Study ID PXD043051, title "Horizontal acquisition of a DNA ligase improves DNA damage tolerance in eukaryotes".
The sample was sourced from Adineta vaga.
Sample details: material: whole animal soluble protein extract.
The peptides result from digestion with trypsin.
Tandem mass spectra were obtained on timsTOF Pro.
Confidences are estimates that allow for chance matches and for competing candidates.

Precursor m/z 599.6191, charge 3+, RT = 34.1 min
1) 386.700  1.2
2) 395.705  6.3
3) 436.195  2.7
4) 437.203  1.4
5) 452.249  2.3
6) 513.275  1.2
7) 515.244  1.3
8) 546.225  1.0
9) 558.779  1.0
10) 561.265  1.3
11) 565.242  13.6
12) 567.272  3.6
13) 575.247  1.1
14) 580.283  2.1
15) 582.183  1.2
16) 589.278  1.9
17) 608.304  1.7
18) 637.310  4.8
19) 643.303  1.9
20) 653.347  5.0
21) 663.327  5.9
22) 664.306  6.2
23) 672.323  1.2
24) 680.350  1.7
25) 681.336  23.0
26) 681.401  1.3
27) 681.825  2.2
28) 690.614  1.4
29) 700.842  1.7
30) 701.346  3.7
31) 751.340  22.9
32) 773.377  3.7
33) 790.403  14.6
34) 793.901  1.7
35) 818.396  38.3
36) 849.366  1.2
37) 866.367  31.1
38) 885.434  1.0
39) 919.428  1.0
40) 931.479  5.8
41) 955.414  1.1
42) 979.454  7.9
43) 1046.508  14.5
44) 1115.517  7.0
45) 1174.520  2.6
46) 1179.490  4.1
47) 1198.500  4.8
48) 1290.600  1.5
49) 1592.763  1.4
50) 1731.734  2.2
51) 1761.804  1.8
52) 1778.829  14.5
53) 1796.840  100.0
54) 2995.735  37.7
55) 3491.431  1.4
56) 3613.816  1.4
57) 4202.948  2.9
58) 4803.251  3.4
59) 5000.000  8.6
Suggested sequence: FREFTHIDSVETC[Carbamidomethyl]R, confident, 99%
Monoisotopic mass: 1795.8312 Da; Precursor mass error: +2.4 ppm; Intensity explained: 68%; Bonds covered: 8 of 13; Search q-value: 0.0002; Observed mass: 1795.835 Da; Stretches of unproven order: F1-F4, T12-R14
Explained peaks: 436.195 (y3); 565.242 (y4); 664.306 (y5); 751.340 (y6); 866.367 (y7); 979.454 (y8); 580.283 (b4); 681.336 (b5); 818.396 (b6); 931.479 (b7); 1046.508 (b8); 567.272 (b9 2+); 663.327 (b5-H2O); 515.244 (b8-NH3 2+); 1115.517 (b9-H2O); 672.323 (b11-H2O 2+); 790.403 (a6); 1796.840 (prec)